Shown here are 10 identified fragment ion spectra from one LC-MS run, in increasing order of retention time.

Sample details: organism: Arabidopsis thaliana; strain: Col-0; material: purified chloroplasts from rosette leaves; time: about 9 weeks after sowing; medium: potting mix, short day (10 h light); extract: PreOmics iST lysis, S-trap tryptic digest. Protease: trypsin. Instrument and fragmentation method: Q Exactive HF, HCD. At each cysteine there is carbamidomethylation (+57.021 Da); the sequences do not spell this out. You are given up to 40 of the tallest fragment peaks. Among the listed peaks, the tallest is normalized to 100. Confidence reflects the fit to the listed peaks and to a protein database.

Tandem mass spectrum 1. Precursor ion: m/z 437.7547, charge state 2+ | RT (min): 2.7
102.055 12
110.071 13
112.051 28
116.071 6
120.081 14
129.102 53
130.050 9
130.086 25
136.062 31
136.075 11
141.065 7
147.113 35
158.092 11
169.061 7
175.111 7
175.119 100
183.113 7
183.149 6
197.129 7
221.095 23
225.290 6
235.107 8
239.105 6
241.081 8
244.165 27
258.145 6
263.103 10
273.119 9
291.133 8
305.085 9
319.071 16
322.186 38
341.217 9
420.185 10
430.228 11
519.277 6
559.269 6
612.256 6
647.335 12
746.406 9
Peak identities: y1 +K (147.113) | y5 (519.277) | y6 +Q (647.335) | y7 +V (746.406) | y1-H2O (129.102) | y1-NH3 (130.086) | y2-H2O (258.145) | E immonium (102.055)
Candidate peptides:
  KVQSVGEK - 0.90
PTMs: none
Bond coverage: 4 of 7
Measured neutral mass: 873.495 Da

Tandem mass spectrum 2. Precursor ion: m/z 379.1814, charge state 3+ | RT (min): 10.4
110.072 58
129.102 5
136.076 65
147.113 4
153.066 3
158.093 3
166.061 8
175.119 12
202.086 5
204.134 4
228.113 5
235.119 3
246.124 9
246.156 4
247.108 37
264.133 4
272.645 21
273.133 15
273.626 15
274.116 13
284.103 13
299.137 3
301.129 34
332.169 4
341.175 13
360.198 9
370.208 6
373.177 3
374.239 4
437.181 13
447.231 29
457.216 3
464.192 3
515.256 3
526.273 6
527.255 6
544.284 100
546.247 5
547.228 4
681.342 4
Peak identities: y1 +R (175.119) | y2 +A (246.156) | y3 +N (360.198) | y4 +S (447.231) | y5 +P (544.284) | y5++ (272.645) | y6 +H (681.342) | y6++ (341.175) | y1-NH3 (158.093) | y5-H2O (526.273) | y5-NH3 (527.255) | y6-H2O++ (332.169) | b2-H2O (274.116) | b3-H2O (437.181) | a2 (264.133) | prec-H2O+++ (373.177) | internal-HP (235.119) | internal-YH-CO (273.133) | internal-PSN (299.137) | internal-YH (301.129) | internal-YYH (464.192) | H immonium (110.072) | Y immonium (136.076)
Candidate peptides:
  QYYHPSNAR - 0.99
PTMs: none
Bond coverage: 6 of 8
Measured neutral mass: 1134.522 Da

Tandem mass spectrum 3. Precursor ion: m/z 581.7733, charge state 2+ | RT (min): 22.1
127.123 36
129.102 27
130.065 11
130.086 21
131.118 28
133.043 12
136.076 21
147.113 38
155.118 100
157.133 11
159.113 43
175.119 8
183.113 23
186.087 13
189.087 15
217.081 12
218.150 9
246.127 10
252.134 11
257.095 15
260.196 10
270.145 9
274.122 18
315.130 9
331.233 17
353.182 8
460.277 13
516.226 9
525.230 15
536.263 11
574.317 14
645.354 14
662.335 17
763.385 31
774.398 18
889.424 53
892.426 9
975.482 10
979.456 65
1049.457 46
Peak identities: y1 +K (147.113) | y2 +I (260.196) | y3 +A (331.233) | y4 +E (460.277) | y5 +N (574.317) | y6 +A (645.354) | y7 +E (774.398) | y8 +D (889.424) | y9 +C (1049.457) | y9++ (525.230) | b2 +IC (274.122) | y1-H2O (129.102) | y1-NH3 (130.086) | y9-H2O++ (516.226) | a2 (246.127) | internal-EAN (315.130) | C(cam) immonium (133.043)
Candidate peptides:
  ICDEANEAIK - 0.99
PTMs: only the fixed ones
Bond coverage: 9 of 9
Measured neutral mass: 1161.532 Da

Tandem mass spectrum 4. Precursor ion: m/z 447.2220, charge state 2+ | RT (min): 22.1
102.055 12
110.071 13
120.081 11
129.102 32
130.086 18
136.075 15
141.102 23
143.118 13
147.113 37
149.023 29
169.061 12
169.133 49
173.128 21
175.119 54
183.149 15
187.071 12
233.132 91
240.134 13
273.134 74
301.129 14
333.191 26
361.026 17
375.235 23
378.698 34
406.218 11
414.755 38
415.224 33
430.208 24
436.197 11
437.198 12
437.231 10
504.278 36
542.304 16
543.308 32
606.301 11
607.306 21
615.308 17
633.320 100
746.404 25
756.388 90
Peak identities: y1 +R (175.119) | y3 +SL (375.235) | y4 +E (504.278) | y5 +E (633.320) | y6 +I (746.404) | y5-H2O (615.308) | a2 (233.132) | prec-CH4SO++ (415.224) | E immonium (102.055)
Candidate peptides:
  M[Oxidation]IEESLR - 0.99
PTMs: oxidation on M1
Bond coverage: 5 of 6
Measured neutral mass: 892.429 Da

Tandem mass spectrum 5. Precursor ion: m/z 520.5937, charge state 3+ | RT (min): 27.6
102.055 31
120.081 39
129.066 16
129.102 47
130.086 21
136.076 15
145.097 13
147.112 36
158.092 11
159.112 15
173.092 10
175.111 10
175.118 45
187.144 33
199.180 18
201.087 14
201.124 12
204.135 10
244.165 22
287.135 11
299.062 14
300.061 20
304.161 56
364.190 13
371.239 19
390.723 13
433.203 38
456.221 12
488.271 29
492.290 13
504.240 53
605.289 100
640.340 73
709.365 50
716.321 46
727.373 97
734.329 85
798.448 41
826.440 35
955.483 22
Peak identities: y1 +R (175.118) | y2 +E (304.161) | y3 +E (433.203) | y4 +A (504.240) | y5 +T (605.289) | y6 +E (734.329) | b3 +TLR (371.239) | b6 +PGD (640.340) | b7 +S (727.373) | b7++ (364.190) | b8 +V (826.440) | b9 +E (955.483) | y1-NH3 (158.092) | y2-NH3 (287.135) | y6-H2O (716.321) | b7-H2O (709.365) | a2 (187.144) | a8 (798.448) | internal-TA-CO (145.097) | internal-TA (173.092) | internal-AE (201.087) | E immonium (102.055)
Candidate peptides:
  TLRPGDSVETAEER - 0.99
PTMs: none
Bond coverage: 9 of 13
Measured neutral mass: 1558.759 Da

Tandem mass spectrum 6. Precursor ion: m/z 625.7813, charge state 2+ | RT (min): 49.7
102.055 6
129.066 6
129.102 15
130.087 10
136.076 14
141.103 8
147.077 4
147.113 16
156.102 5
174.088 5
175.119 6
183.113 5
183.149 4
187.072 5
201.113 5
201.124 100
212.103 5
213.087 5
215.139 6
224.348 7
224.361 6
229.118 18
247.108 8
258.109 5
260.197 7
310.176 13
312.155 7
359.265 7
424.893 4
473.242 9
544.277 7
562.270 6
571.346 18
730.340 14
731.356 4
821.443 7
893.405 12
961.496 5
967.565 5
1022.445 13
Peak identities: y1 +K (147.113) | y2 +Y (310.176) | y3 +Y (473.242) | y4 +A (544.277) | y6 +GE (730.340) | y7 +Y (893.405) | y8 +E (1022.445) | b2 +DI (229.118) | y1-H2O (129.102) | y1-NH3 (130.087) | a2 (201.124) | internal-GE (187.072) | internal-GEA (258.109) | E immonium (102.055) | Y immonium (136.076)
Candidate peptides:
  DIEYGEAYYK - 0.99
PTMs: none
Bond coverage: 7 of 9
Measured neutral mass: 1249.548 Da

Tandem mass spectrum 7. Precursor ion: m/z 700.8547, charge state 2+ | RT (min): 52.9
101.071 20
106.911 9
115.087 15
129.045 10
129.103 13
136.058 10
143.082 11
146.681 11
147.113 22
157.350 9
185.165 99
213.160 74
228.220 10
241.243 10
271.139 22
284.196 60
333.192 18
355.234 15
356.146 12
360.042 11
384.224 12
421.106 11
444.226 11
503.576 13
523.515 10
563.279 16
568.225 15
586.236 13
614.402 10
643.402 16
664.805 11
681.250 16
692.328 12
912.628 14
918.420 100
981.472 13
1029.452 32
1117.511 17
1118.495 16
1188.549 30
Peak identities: y1 +K (147.113) | y2 +W (333.192) | y4 +TE (563.279) | y5 +E (692.328) | y7 +PE (918.420) | y9 +AQ (1117.511) | y10 +A (1188.549) | b2 +LV (213.160) | b3 +A (284.196) | b4 +A (355.234) | y1-H2O (129.103) | y3-H2O (444.226) | y8-NH3 (1029.452) | a2 (185.165) | internal-AA-CO (115.087) | internal-AA (143.082) | internal-AAQ (271.139) | internal-PEE (356.146) | internal-PEETE (586.236) | Q immonium (101.071)
Candidate peptides:
  LVAAQPEETEWK - 0.99
PTMs: none
Bond coverage: 8 of 11
Measured neutral mass: 1399.695 Da

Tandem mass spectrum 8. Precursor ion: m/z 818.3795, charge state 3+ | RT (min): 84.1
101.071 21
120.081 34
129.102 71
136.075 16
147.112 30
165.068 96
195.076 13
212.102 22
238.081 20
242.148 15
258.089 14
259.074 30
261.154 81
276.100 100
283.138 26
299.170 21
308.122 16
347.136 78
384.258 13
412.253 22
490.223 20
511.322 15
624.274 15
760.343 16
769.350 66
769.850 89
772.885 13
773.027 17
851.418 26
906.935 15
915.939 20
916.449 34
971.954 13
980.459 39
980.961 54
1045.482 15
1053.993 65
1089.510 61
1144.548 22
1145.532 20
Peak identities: y1 +K (147.112) | y2 +N (261.154) | y4 +ND (490.223) | y15++ (851.418) | y16++ +E (915.939) | y17++ +E (980.459) | y18++ +F (1053.993) | y19++ +A (1089.510) | b2 +M[Oxidation]Q (276.100) | b3 +A (347.136) | y1-H2O (129.102) | y16-H2O++ (906.935) | y17-NH3++ (971.954) | y18-NH3++ (1045.482) | b2-CH4SO (212.102) | b2-H2O (258.089) | b2-NH3 (259.074) | b3-CH4SO (283.138) | internal-AGL (242.148) | Q immonium (101.071) | F immonium (120.081) | y16++ M+1 (916.449) | y17++ M+1 (980.961)
Candidate peptides:
  M[Oxidation]QAFEESAGLNRLEIEENDNK - 0.90
PTMs: oxidation on M1
Bond coverage: 8 of 20
Measured neutral mass: 2452.117 Da

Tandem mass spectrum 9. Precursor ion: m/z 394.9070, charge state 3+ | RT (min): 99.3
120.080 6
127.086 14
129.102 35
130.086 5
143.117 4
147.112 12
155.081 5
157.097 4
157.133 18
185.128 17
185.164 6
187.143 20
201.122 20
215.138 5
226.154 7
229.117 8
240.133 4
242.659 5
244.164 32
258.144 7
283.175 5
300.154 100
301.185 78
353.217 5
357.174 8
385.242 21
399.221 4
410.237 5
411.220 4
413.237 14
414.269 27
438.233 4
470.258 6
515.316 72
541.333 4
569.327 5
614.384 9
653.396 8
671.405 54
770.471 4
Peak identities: y1 +K (147.112) | y2 +P (244.164) | y3 +G (301.185) | y4 +L (414.269) | y5 +T (515.316) | y6 +V (614.384) | y7 +G (671.405) | y8 +V (770.471) | b2 +LA (185.128) | b3 +D (300.154) | b4 +L (413.237) | b6 +VG (569.327) | y1-H2O (129.102) | y1-NH3 (130.086) | y2-H2O (226.154) | y3-H2O (283.175) | y7-H2O (653.396) | a2 (157.133) | a4 (385.242) | a6 (541.333) | internal-GP-CO (127.086) | internal-GP (155.081) | internal-VG (157.097) | internal-TL-CO (187.143) | internal-VT (201.122) | internal-TL (215.138) | internal-DL (229.117) | internal-GVT-H2O (240.133) | internal-GVT (258.144) | internal-ADLV (399.221)
Candidate peptides:
  LADLVGVTLGPK - 0.99
PTMs: none
Bond coverage: 10 of 11
Measured neutral mass: 1181.699 Da

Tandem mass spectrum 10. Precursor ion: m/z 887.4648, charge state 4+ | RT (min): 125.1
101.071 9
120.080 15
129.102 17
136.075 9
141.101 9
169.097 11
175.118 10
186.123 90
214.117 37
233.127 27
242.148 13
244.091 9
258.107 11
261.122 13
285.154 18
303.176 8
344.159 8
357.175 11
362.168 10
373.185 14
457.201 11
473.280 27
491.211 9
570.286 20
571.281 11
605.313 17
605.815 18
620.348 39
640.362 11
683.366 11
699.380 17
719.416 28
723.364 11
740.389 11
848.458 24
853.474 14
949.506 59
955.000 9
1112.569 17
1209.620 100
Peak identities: y1 +R (175.118) | y2 +Q (303.176) | y4 +GI (473.280) | y5 +F (620.348) | y6 +V (719.416) | y7 +E (848.458) | y8 +T (949.506) | y9 +Y (1112.569) | y10 +P (1209.620) | y10++ (605.313) | b2 +NV (214.117) | b3 +A (285.154) | b5 +GD (457.201) | b6 +I (570.286) | b7 +I (683.366) | b8 +G (740.389) | b9 +I (853.474) | b8-NH3 (723.364) | a2 (186.123) | internal-PY-CO (233.127) | internal-IQ (242.148) | internal-AGD (244.091) | internal-QE (258.107) | internal-PY (261.122) | internal-PYT-H2O (344.159) | internal-AGDI (357.175) | internal-PYT (362.168) | internal-PFQ (373.185) | internal-PYTE (491.211) | internal-PTPFQ (571.281) | Q immonium (101.071) | F immonium (120.080) | Y immonium (136.075) | y10++ M+1 (605.815)
Candidate peptides:
  NVAGDIIGIIQESSEIKPTPFQPYTEVFGIQR - 0.99
PTMs: none
Bond coverage: 16 of 31
Measured neutral mass: 3545.830 Da